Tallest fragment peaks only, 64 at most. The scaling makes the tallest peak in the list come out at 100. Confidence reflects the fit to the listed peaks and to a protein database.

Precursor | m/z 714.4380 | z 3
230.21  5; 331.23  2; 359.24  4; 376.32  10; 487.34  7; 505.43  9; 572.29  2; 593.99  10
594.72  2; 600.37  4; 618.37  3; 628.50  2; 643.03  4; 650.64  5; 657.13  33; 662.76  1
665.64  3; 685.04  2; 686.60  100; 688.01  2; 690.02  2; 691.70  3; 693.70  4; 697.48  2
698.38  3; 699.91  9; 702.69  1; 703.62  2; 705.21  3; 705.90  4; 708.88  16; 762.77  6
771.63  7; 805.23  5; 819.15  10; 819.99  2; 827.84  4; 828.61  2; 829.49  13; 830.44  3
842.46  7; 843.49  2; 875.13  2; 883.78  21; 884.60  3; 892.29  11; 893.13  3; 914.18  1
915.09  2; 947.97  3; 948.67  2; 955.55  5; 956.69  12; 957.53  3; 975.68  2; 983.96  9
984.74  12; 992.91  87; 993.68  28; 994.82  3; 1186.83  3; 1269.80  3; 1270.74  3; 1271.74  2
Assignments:
- 376.32: y1
- 505.43: y2
- 618.37: y3
- 829.49: y5
- 1186.83: y6
- 593.99: y6++
- 650.64: y7++
- 771.63: y9++
- 892.29: y11++
- 842.46: b5
- 955.55: b6
- 657.13: b7++
- 698.38: y4-NH3
- 819.15: b10++ or y10-H2O++
- 883.78: b11++ or y11-NH3++
- 708.88: parent-H2O+++
- 830.44: y5 13C
- 843.49: b5 13C
Candidates:
- (+229.16)-EQLNQIK(+229.16)NPIEK(+229.16), secure
Mods: a TMT 6/10/11-plex tag on the N-terminus, a TMT 6/10/11-plex tag on K7 and a TMT 6/10/11-plex tag on K12
Formula: C87[13C]12H168N21[15N]3O27
Precursor error: +4.5 ppm
Share of listed intensity explained: 32%
Bonds covered: 8 of 11
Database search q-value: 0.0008
Organism: Homo sapiens
Observed mass: 2140.292 Da

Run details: Sample organism: Homo sapiens. The sample was digested using trypsin. Mass spectrometer: Orbitrap Fusion Lumos. Fragmentation method: CID. Fragments were measured at unit resolution, so match them within 0.5 m/z.